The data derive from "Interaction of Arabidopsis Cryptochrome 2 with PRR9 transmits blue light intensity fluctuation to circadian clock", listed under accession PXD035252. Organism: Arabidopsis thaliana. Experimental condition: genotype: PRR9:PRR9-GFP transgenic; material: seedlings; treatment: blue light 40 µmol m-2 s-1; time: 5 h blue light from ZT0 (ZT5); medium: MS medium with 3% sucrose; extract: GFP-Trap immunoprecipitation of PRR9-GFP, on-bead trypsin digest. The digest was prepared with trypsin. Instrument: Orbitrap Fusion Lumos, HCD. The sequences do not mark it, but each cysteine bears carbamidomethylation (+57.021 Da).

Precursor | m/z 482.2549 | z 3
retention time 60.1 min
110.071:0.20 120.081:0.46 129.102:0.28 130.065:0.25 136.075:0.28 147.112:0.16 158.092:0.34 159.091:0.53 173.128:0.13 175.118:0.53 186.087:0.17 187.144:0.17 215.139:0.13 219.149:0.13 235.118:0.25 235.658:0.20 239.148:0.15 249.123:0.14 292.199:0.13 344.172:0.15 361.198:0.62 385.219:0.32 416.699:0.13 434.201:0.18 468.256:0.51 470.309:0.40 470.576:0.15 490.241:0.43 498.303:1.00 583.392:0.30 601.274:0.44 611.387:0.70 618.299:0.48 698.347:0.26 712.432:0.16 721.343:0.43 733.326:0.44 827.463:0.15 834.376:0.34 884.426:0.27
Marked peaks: 175.12 y1 +R; 361.20 y2 +W; 490.24 y3 +E; 618.30 y4 +Q; 733.33 y5 +D; 834.38 y6 +T; 385.22 b3 +VRE; 498.30 b4 +I; 611.39 b5 +L; 712.43 b6 +T; 827.46 b7 +D; 158.09 y1-NH3; 344.17 y2-NH3; 601.27 y4-NH3; 239.15 b2-NH3; 120.08 b2-NH3++; 470.31 a4; 583.39 a5; 187.14 internal LT-CO; 215.14 internal LT; 159.09 immonium W
Shortlist:
#1 VREILTDQEWR (confidence 0.99)
Mods: none | Molecular formula: C63H101N19O20 | Precursor error: -2.9 ppm | Intensity explained: 66% | Backbone bonds with an ion: 8 of 10 | Protein: Chaperone DnaJ-domain superfamily protein (At5g22080, Q9C580) | Protein positions: 152-162 | Organism: Arabidopsis thaliana | Observed mass: 1443.743 Da